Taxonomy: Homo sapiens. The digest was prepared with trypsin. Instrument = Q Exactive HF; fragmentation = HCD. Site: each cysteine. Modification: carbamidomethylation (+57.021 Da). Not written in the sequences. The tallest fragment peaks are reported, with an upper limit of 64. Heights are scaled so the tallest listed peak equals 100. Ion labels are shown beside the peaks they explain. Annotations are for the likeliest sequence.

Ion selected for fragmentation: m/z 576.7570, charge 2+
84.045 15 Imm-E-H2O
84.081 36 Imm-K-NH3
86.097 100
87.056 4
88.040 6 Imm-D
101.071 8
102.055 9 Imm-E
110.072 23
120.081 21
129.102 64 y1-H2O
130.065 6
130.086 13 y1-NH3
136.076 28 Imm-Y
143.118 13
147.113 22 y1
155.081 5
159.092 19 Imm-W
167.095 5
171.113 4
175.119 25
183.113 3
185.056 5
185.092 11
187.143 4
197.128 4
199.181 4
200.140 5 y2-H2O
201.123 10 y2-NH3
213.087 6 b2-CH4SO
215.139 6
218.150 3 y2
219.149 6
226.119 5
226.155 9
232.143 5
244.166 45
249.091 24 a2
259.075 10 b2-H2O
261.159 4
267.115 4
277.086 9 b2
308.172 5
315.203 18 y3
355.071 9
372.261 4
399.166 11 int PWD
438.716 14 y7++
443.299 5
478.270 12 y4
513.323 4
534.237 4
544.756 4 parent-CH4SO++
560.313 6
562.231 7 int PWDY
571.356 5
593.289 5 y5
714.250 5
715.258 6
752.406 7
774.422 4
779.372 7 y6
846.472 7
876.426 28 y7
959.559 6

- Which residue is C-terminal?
  Lysine, K.

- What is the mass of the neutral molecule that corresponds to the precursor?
  First m/z − 1.00728, then × 2: 1151.499 Da.

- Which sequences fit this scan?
  M(ox)EPWDYPAK (prob. 99%)

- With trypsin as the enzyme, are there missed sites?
  It has none.

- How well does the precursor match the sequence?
  Expected m/z 576.7551; deviation +3.2 ppm.

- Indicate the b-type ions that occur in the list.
  b2.

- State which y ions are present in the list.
  y1, y2, y3, y4, y5, y6 and y7.